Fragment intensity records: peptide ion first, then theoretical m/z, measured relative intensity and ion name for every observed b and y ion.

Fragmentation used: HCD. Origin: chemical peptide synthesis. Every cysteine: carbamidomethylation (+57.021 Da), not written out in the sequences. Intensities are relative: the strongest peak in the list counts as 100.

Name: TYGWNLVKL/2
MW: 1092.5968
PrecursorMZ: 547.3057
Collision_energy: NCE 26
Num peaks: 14
132.102 2 y1
260.197 24 y2
265.118 24 b2
322.140 6 b3
359.265 5 y3
472.349 2 y4
496.782 6 y8(2+)
508.219 1 b4
586.392 9 y5
735.346 3 b6
772.472 8 y6
829.493 100 y7
834.414 6 b7
992.556 7 y8

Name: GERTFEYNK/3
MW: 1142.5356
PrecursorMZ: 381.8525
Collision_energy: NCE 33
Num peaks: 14
147.113 64 y1
172.090 4 b3(2+)
187.071 17 b2
212.613 4 y3(2+)
222.614 2 b4(2+)
261.156 100 y2
343.172 51 b3
424.219 66 y3
444.220 49 b4
479.243 9 y7(2+)
553.262 36 y4
591.289 36 b5
700.330 6 y5
720.331 19 b6

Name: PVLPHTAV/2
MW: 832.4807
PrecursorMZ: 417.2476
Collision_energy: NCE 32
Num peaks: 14
118.086 10 y1
189.123 15 y2
197.128 100 b2
272.666 94 b5(2+)
290.171 9 y3
310.213 23 b3
323.190 52 b6(2+)
358.708 11 b7(2+)
407.265 18 b4
427.230 54 y4
524.283 87 y5
544.324 16 b5
637.367 40 y6
736.435 13 y7

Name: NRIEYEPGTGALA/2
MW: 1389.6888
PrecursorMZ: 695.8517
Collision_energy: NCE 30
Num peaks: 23
203.139 36 y2
271.151 5 b2
274.176 2 y3
331.198 1 y4
384.235 3 b3
403.196 2 b6(2+)
432.245 1 y5
451.722 2 b7(2+)
480.233 3 b8(2+)
513.278 13 b4
530.757 10 b9(2+)
559.267 21 b10(2+)
586.320 36 y7
594.786 15 b11(2+)
651.328 3 b12(2+)
676.341 16 b5
715.362 1 y8
805.384 100 b6
902.437 2 b7
959.458 8 b8
1060.506 8 b9
1117.527 15 b10
1188.564 61 b11

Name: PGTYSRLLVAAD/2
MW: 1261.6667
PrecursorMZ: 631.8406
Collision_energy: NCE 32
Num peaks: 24
134.045 20 y1
155.081 27 b2
205.082 48 y2
256.129 17 b3
276.119 14 y3
331.666 6 b6(2+)
375.187 5 y4
388.208 34 b7(2+)
419.193 3 b4
444.751 100 b8(2+)
494.285 72 b9(2+)
529.803 50 b10(2+)
565.322 7 b11(2+)
662.326 7 b6
757.457 3 y7
775.410 12 b7
844.489 14 y8
888.494 46 b8
987.562 43 b9
1007.552 14 y9
1058.599 35 b10
1108.600 17 y10
1129.636 3 b11
1165.621 31 y11

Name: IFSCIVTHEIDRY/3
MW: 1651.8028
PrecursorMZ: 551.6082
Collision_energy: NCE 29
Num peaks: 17
261.160 14 b2
338.182 7 y2
348.192 3 b3
416.701 4 y6(2+)
453.209 2 y3
467.225 6 y7(2+)
516.759 6 y8(2+)
566.293 5 y4
573.301 10 y9(2+)
653.316 13 y10(2+)
695.336 8 y5
696.832 100 y11(2+)
770.367 55 y12(2+)
832.395 12 y6
933.442 21 y7
1032.511 14 y8
1145.595 5 y9

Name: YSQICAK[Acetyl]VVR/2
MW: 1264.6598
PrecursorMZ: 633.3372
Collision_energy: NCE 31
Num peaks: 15
175.119 10 y1
251.103 7 b2
274.187 8 y2
373.256 10 y3
379.161 12 b3
387.718 7 y6(2+)
444.260 3 y7(2+)
492.245 3 b4
508.289 2 y8(2+)
543.361 13 y4
614.398 26 y5
774.429 100 y6
887.513 60 y7
1015.572 16 y8
1102.604 12 y9

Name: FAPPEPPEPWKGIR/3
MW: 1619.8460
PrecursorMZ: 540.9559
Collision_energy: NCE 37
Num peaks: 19
175.119 16 y1
219.113 6 b2
237.163 1 y4(2+)
288.203 3 y2
330.203 2 y5(2+)
345.224 16 y3
378.729 20 y6(2+)
473.319 19 y4
491.777 15 y8(2+)
540.303 100 y9(2+)
604.825 1 y10(2+)
653.351 3 y11(2+)
659.399 11 y5
701.878 6 y12(2+)
756.452 26 y6
885.494 3 y7
982.547 13 y8
1079.600 12 y9
1208.642 1 y10

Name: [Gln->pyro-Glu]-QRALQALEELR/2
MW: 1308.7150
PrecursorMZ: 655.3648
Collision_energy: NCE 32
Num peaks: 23
175.119 43 y1
268.140 26 b2
288.203 100 y2
326.182 3 b6(2+)
339.178 4 b3
382.724 3 b7(2+)
417.246 18 y3
447.246 2 b8(2+)
452.262 5 b4
486.280 1 y8(2+)
511.767 1 b9(2+)
546.288 12 y4
580.320 8 b5
651.357 10 b6
659.372 13 y5
730.409 22 y6
764.441 10 b7
858.468 11 y7
893.484 18 b8
971.552 5 y8
1022.527 44 b9
1042.589 17 y9
1135.611 8 b10

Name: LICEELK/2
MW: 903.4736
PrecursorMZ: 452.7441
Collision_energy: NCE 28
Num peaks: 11
147.113 7 y1
227.175 23 b2
260.197 15 y2
339.660 6 y5(2+)
387.206 2 b3
389.239 6 y3
396.202 8 y6(2+)
518.282 7 y4
645.291 1 b5
678.313 100 y5
791.397 21 y6

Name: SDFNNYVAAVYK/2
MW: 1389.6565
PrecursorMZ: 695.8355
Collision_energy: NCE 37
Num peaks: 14
147.113 39 y1
203.066 27 b2
310.176 100 y2
350.135 7 b3
409.245 28 y3
464.178 5 b4
480.282 28 y4
551.319 46 y5
578.221 2 b5
650.387 28 y6
741.284 2 b6
813.451 10 y7
927.493 6 y8
1041.536 4 y9

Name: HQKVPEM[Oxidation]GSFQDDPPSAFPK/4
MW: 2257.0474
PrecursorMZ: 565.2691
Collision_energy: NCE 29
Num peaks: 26
147.113 8 y1
244.166 26 y2
266.125 13 b2
323.682 15 y6(2+)
337.496 2 b9(3+)
360.195 2 b6(2+)
372.208 100 y7(2+)
391.234 5 y3
394.220 5 b3
429.721 2 y8(2+)
433.713 2 b7(2+)
462.224 2 b8(2+)
462.271 3 y4
493.288 11 b4
505.740 32 b9(2+)
549.303 12 y5
579.274 49 b10(2+)
643.303 20 b11(2+)
646.356 100 y6
668.314 2 y12(2+)
700.817 24 b12(2+)
719.383 3 b6
743.409 78 y7
758.330 54 b13(2+)
858.436 2 y8
1010.472 2 b9

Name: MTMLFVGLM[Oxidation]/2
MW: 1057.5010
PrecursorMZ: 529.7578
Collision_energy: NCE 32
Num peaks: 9
166.053 100 y1
233.095 12 b2
279.137 14 y2
336.159 18 y3
364.136 8 b3
435.227 12 y4
477.220 5 b4
582.296 6 y5
624.288 2 b5